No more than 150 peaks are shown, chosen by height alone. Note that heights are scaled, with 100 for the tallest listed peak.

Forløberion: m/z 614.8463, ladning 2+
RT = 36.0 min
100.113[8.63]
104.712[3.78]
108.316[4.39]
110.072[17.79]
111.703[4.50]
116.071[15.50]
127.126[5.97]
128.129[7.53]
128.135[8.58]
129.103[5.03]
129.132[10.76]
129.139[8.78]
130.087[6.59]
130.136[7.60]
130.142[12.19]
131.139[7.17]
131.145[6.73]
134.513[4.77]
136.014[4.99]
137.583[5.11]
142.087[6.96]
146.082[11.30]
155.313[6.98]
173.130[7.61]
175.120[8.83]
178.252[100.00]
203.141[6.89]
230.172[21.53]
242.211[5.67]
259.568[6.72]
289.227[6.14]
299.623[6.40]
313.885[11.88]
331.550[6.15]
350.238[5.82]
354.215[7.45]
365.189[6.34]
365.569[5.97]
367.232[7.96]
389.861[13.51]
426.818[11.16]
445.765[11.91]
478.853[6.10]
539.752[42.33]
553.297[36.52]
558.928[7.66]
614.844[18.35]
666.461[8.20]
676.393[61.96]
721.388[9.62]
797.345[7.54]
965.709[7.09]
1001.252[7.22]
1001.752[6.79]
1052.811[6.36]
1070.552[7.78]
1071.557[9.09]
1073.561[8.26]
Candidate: [+229.1629]-HADPAHPVR
Probability correct: 0.90
Modifications: a TMT 6/10/11-plex tag on the N-terminus
Formula: C51[13C]4H86N17[15N]O14
Calculated monoisotopic mass: 1227.6675 Da
Precursor error: +8.5 ppm
Share of listed intensity explained: 38%
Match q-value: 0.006
Source protein: histidine kinase (Dhaf_0040, B8FY04)
Location: 364-372
Species: Desulfitobacterium hafniense
Residues the ladder does not order: A2-D3, P4-A5, H6-V8
Assignments: y6 = 676.393, b3 = 553.297, intact tag = 230.172, p++ = 614.844, immonium H = 110.072, reporter ion = 130.142, reporter ion = 129.132, b5 = 721.388, y1 = 175.120, reporter ion = 129.139, reporter ion = 128.135, b1 = 367.232, reporter ion = 130.136, reporter ion = 128.129, y3-NH3 = 354.215, reporter ion = 131.139, reporter ion = 131.145, reporter ion = 127.126

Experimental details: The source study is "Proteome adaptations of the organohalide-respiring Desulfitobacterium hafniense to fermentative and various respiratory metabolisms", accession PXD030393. The sample comes from Desulfitobacterium hafniense DCB-2. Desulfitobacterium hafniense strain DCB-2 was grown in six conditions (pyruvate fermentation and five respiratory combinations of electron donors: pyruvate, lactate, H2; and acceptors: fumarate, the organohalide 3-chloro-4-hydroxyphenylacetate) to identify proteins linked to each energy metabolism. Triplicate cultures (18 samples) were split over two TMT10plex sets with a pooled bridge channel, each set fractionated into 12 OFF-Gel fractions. Recorded for this sample: strain: DCB-2; material: cells; extract: OFF-Gel peptide fraction; fraction: 10. Proteolytic enzyme: trypsin. The fragmentation method was HCD, and the measurements were made on Orbitrap Fusion Lumos.